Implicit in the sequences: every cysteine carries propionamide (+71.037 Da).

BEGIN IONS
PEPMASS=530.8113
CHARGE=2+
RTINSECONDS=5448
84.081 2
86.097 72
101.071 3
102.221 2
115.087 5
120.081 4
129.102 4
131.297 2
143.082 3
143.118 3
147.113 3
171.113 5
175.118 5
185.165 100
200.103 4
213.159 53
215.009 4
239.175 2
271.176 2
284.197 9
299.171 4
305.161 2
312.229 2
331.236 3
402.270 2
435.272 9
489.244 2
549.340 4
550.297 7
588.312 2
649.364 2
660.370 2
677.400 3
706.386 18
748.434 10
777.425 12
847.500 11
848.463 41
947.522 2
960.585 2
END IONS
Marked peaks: 175.118 y1 +R, 435.272 y3 +IF, 550.297 y4 +D, 649.364 y5 +V, 706.386 y6 +G, 777.425 y7 +A, 848.463 y8 +A, 947.522 y9 +V, 213.159 b2 +LV, 284.197 b3 +A, 305.161 y2-NH3, 185.165 a2, 115.087 internal-AA-CO, 143.082 internal-AA, 143.118 internal-VA-CO, 171.113 internal-VA, 200.103 internal-AAG, 299.171 internal-VAAG, 86.097 imm. L/I, 120.081 imm. F
Suggested sequence: LVAAGVDIFR [99%]
Elemental formula: C49H81N13O13
Explained intensity: 85%
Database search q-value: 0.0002
From protein: Pyruvate kinase (PANT1444_LOCUS11186, A0A7S0ENP3)

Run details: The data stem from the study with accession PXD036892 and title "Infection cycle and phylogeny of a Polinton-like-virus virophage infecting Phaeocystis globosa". Recorded for this sample: method: Q Exactive HF. Proteolytic enzyme: trypsin. The peptide ions were fragmented by HCD.